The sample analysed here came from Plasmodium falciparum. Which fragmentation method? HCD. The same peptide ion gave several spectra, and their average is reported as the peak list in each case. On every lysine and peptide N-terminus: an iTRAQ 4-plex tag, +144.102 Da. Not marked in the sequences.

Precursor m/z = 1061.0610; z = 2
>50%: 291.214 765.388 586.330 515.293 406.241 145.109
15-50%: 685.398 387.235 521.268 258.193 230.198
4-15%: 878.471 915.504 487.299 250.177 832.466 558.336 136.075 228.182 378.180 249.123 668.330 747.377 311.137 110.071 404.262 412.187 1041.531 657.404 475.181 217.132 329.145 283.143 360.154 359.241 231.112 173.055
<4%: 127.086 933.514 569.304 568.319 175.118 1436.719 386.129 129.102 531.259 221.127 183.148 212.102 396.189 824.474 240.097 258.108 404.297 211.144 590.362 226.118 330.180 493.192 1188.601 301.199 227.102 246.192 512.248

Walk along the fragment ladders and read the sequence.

Since the precursor at m/z 1061.0610 has charge 2+, its neutral mass is 2120.107 Da.

y series, C-terminal residue first, counted from water plus a proton (19.018):
y1 291.214: +272.196 = K(+144.10)
y2 406.241: +115.027 = D
y3 521.268: +115.027 = D
y4 668.330: +147.062 = F
y5 765.388: +97.058 = P
y6 878.471: +113.083 = L/I
y7 1041.531: +163.060 = Y
y8 1188.601: +147.070 = F
y10 1436.719: +248.118 = possibly F + T (order not shown)
Intact peptide (MH+) less the final y ion: 684.40 = an unassigned stretch

b ladder from the N-terminus, baseline proton = 1.007:
b1 258.193: +257.186 = L/I with the terminal +144.10
b2 387.235: +129.042 = E
b3 515.293: +128.058 = Q
b4 586.330: +71.037 = A
b5 685.398: +99.068 = V
b6 832.466: +147.068 = F
b7 933.514: +101.048 = T

The assignment is IEQAVFTFYLPFDDK, and calculation gives its mass as 2120.107 Da. These steps cannot tell L from I.

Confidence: 0.99
What each peak is: [(136.075, "imm. Y"), (145.109, "cleaved tag"), (183.148, "int. LP-CO"), (211.144, "int. LP"), (221.127, "int. FT-CO"), (230.198, "a1"), (231.112, "int. FT-H2O"), (240.097, "int. EQ-H2O"), (249.123, "int. FT"), (258.108, "int. EQ"), (258.193, "b1"), (283.143, "int. FY-CO"), (291.214, "y1"), (311.137, "int. FY"), (329.145, "int. EQA"), (359.241, "a2"), (360.154, "int. PFD"), (378.180, "int. FTF-H2O"), (387.235, "b2"), (396.189, "int. FTF"), (406.241, "y2"), (412.187, "int. TFY"), (475.181, "int. PFDD"), (487.299, "a3"), (515.293, "b3"), (521.268, "y3"), (558.336, "a4"), (568.319, "b4-H2O"), (569.304, "b4-NH3"), (586.330, "b4"), (657.404, "a5"), (668.330, "y4"), (685.398, "b5"), (747.377, "y5-H2O"), (765.388, "y5"), (832.466, "b6"), (878.471, "y6"), (915.504, "b7-H2O"), (933.514, "b7"), (1041.531, "y7"), (1188.601, "y8"), (1436.719, "y10")]